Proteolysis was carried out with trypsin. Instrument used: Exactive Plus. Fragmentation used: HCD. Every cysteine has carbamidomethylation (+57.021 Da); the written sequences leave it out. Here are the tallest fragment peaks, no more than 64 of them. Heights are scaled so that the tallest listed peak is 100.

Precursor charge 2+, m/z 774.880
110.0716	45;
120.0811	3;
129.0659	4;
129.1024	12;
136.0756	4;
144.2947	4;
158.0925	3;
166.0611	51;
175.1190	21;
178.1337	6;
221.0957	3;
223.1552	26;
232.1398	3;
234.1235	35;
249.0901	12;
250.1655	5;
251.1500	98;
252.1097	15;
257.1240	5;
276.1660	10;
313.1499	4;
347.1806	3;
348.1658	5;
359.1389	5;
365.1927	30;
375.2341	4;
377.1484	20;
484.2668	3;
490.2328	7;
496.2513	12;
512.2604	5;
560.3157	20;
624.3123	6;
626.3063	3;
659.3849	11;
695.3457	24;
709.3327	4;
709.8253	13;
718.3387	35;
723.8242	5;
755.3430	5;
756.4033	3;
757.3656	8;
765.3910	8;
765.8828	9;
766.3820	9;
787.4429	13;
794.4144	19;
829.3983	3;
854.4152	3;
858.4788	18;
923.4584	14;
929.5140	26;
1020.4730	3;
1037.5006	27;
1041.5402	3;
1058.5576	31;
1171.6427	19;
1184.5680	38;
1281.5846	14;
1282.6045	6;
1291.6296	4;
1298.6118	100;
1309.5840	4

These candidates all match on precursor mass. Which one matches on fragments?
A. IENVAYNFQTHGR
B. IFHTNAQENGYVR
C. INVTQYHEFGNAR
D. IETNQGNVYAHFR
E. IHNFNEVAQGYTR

Candidate E: IHNFNEVAQGYTR. Matching the b and y ions to the spectrum gives 3 for A, 2 for B, 2 for C, 2 for D and 17 for E.

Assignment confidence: very strong
Peak labels: 110.0716 = imm(H); 120.0811 = imm(F); 136.0756 = imm(Y); 158.0925 = y1-NH3; 175.1190 = y1; 223.1552 = a2; 251.1500 = b2; 252.1097 = int. HN; 257.1240 = int. AQG; 276.1660 = y2; 347.1806 = b3-H2O; 348.1658 = b3-NH3; 365.1927 = b3; 484.2668 = a4; 490.2328 = int. FNEV; 496.2513 = y4; 512.2604 = b4; 624.3123 = y5; 626.3063 = b5; 695.3457 = y6; 709.3327 = y12-H2O^2; 709.8253 = y12-NH3^2; 718.3387 = y12^2; 755.3430 = b6; 765.8828 = precursor-H2O^2; 766.3820 = precursor-H2O^2 isotope; 794.4144 = y7; 854.4152 = b7; 923.4584 = y8; 1020.4730 = y9-NH3; 1037.5006 = y9; 1184.5680 = y10; 1281.5846 = y11-NH3; 1298.6118 = y11